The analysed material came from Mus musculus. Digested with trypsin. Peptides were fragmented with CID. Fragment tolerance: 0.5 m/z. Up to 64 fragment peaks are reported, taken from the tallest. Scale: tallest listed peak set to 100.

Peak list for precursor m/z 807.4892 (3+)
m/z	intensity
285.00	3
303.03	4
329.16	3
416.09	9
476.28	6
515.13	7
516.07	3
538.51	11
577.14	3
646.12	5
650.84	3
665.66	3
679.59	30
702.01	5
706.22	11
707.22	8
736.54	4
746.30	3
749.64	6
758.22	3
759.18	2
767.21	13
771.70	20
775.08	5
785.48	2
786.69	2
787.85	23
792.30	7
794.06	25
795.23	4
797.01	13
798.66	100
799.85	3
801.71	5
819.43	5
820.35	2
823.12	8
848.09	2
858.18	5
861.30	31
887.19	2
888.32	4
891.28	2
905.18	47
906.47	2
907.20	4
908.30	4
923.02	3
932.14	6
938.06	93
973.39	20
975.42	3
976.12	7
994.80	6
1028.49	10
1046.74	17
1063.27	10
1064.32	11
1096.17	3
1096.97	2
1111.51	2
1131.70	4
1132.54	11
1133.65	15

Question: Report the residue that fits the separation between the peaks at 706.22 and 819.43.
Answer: The separation is 113.21, consistent with leucine or isoleucine (L/I) at residue mass 113.08.

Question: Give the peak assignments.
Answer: 706.22 -> y4; 819.43 -> y5; 973.39 -> y13^2; 1046.74 -> y14^2; 329.16 -> b1; 476.28 -> b2; 679.59 -> b8^2; 858.18 -> b11^2; 820.35 -> y5 iso1

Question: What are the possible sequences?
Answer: [TMT6plex]-VFPSQVLK[TMT6plex]PFLENSK[TMT6plex]
ID confidence: near certain, 98%

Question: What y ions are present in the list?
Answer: y4, y5, y13 and y14.

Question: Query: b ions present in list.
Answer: b1, b2, b8 and b11.

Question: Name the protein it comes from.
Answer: Large ribosomal subunit protein uL10m (Mrpl10, Q3TBW2), residues 125 to 139.

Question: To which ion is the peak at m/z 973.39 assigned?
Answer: mz=973.39; ion=y13^2; description=the last 13 residues (PSQVLKPFLENSK), charge 2+